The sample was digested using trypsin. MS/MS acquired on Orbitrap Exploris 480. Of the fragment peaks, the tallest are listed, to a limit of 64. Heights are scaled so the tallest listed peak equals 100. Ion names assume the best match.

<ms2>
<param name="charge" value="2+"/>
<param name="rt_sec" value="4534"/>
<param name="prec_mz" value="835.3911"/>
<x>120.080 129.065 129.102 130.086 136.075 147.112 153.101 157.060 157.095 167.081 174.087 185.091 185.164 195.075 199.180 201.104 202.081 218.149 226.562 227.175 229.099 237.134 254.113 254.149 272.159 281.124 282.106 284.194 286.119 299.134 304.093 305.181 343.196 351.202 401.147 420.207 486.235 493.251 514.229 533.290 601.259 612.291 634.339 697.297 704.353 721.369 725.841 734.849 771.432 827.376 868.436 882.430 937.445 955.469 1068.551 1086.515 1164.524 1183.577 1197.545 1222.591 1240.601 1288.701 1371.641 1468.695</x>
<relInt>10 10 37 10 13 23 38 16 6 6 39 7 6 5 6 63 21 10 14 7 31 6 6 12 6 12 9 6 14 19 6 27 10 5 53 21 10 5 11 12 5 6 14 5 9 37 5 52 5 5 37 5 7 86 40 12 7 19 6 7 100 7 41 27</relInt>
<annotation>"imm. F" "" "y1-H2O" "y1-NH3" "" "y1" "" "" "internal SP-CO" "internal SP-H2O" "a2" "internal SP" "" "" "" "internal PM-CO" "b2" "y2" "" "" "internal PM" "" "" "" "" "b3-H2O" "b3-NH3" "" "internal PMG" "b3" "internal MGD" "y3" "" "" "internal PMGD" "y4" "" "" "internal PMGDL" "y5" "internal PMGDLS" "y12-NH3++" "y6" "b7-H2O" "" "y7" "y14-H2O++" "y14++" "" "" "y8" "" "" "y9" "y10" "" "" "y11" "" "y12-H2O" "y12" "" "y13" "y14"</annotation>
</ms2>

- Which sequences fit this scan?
  NSPMGDLSFSTLDSAK [0.99]

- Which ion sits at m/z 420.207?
  You are looking at y4 at m/z 420.207, which corresponds to the last 4 residues (DSAK), charge 1+.

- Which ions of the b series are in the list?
  b2 and b3.

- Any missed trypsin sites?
  None present.

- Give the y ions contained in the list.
  y1, y2, y3, y4, y5, y6, y7, y8, y9, y10, y11, y12, y13 and y14.